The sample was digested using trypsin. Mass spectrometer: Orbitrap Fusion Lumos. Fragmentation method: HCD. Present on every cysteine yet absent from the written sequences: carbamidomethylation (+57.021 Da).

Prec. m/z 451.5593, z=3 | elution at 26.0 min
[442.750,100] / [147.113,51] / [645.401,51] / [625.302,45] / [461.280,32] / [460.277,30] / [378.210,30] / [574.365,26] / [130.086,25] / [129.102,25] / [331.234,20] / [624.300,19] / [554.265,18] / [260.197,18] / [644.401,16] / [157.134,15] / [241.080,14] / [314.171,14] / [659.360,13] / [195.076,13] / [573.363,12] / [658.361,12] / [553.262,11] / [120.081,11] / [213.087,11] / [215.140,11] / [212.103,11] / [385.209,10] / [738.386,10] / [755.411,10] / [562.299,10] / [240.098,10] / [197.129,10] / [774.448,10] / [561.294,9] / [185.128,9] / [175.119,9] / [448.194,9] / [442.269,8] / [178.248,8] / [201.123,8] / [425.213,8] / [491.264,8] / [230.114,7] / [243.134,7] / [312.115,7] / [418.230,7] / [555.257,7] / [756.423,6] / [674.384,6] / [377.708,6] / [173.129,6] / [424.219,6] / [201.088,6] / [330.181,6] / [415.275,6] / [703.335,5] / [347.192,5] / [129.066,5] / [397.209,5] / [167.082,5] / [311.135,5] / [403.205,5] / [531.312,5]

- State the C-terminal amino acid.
  K, lysine.

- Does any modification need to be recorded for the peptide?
  Nope.

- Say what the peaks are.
  y1-H2O at 129.102 | y1-NH3 at 130.086 | y1 at 147.113 | b2 at 201.088 | y2 at 260.197 | y6++ at 330.181 | y3-NH3 at 403.205 | b4-H2O at 448.194 | y4 at 491.264 | y5 at 562.299 | y6 at 659.360

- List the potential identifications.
  EAHQIDPAACIK
Confidence in the match: very high
Probably co-isolated: QEALEAIK [z=2] - y3 at 331.234 | y4 at 460.277 | y5 at 573.363 | y6 at 644.401